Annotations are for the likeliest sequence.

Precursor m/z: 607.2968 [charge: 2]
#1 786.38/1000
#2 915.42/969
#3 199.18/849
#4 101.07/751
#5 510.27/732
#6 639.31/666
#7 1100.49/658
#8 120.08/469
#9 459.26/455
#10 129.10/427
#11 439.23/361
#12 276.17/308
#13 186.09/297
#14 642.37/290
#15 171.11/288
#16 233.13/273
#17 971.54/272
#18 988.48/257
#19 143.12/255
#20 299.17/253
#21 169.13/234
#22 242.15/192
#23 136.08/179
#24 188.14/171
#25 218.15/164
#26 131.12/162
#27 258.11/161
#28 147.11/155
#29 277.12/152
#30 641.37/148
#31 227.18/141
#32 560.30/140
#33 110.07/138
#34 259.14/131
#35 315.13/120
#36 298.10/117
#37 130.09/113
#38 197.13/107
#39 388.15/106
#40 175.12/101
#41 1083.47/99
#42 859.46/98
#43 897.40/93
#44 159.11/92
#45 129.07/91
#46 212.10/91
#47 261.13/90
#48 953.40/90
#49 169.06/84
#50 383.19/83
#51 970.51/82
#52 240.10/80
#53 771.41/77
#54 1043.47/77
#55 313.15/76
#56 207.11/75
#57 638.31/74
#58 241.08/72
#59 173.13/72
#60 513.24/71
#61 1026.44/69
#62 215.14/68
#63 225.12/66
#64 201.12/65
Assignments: imm. Q = 101.07, imm. F = 120.08, imm. Y = 136.08, a2 = 143.12, b2 = 171.11, int GQ = 186.09, int QE-H2O = 240.10, int QE = 258.11, y2-NH3 = 259.14, y2 = 276.17, int EF = 277.12, b3 = 299.17, int GQE = 315.13, y3 = 439.23, y4 = 510.27, y8-H2O++ = 513.24, y5 = 639.31, y6 = 786.38, y7-H2O = 897.40, y7 = 915.42, y8-NH3 = 1026.44, y8 = 1043.47, y9-NH3 = 1083.47, y9 = 1100.49
Proposed peptides:
1) LGQEFEAYSR(+14.02) (likely)
Neutral mass: 1212.579 Da

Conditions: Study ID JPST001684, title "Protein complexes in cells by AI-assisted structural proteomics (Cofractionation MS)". Sample: Bacillus subtilis subsp. subtilis str. 168. Sample details: strain: 168. Enzyme used for proteolysis: trypsin. Instrument: Q Exactive.